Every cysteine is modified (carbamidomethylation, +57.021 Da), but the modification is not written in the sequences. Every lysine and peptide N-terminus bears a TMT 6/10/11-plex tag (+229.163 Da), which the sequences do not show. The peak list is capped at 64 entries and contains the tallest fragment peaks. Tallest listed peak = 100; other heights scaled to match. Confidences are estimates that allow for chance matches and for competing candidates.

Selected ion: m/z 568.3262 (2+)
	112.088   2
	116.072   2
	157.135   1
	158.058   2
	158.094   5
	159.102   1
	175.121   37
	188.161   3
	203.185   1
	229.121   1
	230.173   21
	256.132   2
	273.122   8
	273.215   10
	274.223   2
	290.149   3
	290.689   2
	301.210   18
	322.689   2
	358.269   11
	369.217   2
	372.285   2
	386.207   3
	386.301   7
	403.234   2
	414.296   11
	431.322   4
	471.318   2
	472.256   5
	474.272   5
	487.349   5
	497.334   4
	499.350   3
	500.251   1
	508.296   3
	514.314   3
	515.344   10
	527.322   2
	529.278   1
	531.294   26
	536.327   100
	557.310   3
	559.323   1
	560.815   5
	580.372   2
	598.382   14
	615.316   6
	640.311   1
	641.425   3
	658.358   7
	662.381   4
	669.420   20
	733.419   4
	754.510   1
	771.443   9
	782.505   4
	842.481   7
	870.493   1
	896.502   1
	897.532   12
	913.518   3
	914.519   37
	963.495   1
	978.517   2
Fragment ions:
175.121,y1 +R
290.149,y2 +D
403.234,y3 +I
474.272,y4 +A
301.210,b1 +A
414.296,b2 +I
515.344,b3 +T
662.381,b4 +M[Oxidation]
733.419,b5 +A
158.094,y1-NH3
273.122,y2-NH3
386.207,y3-NH3
557.310,y5-CH4SO
658.358,y6-CH4SO
771.443,y7-CH4SO
497.334,b3-H2O
598.382,b4-CH4SO
669.420,b5-CH4SO
782.505,b6-CH4SO
897.532,b7-CH4SO
273.215,a1
386.301,a2
487.349,a3
536.327,precursor-CH4SO++
559.323,precursor-H2O++
112.088,imm R-NH3
230.173,whole tag
Assignment: AITM[Oxidation]AIDR
Est. probability: 99%
Other contenders: nothing close
Modifications: oxidation on M4
Elemental formula: C45[13C]4H87N12[15N]O15S
Monoisotopic mass: 1134.6270 Da
Share of listed intensity explained: 68%
Bonds covered: 7 of 7
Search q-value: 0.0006
Observed mass: 1134.638 Da

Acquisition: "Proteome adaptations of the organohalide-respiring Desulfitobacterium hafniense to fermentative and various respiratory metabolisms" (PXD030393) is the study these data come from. The sample was obtained from Desulfitobacterium hafniense DCB-2. Recorded for this sample: strain: DCB-2; material: cells; extract: OFF-Gel peptide fraction; fraction: 07. Proteins were subjected to digestion with trypsin. How were the spectra acquired? On Orbitrap Fusion Lumos, using HCD.